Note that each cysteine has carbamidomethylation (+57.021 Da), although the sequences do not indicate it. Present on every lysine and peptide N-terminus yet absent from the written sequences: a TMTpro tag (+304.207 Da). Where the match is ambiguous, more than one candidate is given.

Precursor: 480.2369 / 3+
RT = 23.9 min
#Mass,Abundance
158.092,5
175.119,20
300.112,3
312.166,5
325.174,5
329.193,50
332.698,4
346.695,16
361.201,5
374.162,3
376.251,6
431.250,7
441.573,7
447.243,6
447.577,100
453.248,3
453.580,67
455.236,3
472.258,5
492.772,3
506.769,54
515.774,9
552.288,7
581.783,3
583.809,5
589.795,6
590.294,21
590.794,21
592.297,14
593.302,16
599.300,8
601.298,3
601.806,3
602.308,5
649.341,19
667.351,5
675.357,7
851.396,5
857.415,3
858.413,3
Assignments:
| m/z | ion |
|---|---|
| 175.119 | y1 +R |
| 329.193 | y3 +PG |
| 374.162 | y7^2 |
| 376.251 | b1 +A |
| 346.695 | b3^2 +CR |
| 472.258 | b6^2 +PPG |
| 158.092 | y1-17 |
| 312.166 | y3-17 |
| 455.236 | y5-98 |
| 552.288 | y6-98 |
| 649.341 | y7-98 |
| 325.174 | y7-98^2 |
| 675.357 | b3-17 |
| 506.769 | b7-98^2 |
| 583.809 | b9-98^2 |
| 447.577 | precursor-98^3 |
Best candidate: ACRPPGS[Phospho]PGR (prob. 0.99)
Modified residues: phosphorylation on S7
Chemical formula: C50[13C]7H97N18[15N]2O19PS
Monoisotopic mass: 1437.6873 Da
Share of listed intensity explained: 57%
Bond coverage: 5 of 9
Organism: Homo sapiens
Stretches of unproven order: C2-R3, P4-G6, P8-G9

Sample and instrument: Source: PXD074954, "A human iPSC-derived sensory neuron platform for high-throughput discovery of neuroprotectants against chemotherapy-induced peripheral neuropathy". The origin of the sample is Homo sapiens. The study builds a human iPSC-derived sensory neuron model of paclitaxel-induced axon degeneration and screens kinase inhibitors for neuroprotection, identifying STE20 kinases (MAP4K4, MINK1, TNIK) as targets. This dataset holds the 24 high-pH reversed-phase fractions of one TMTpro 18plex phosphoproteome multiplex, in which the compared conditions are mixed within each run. Sample conditions: run type: fraction series; extract: Fe-NTA phosphopeptide enrichment; fraction: 23. Peptides were generated by digestion with trypsin. Fragmentation by HCD; spectra measured on Orbitrap Ascend.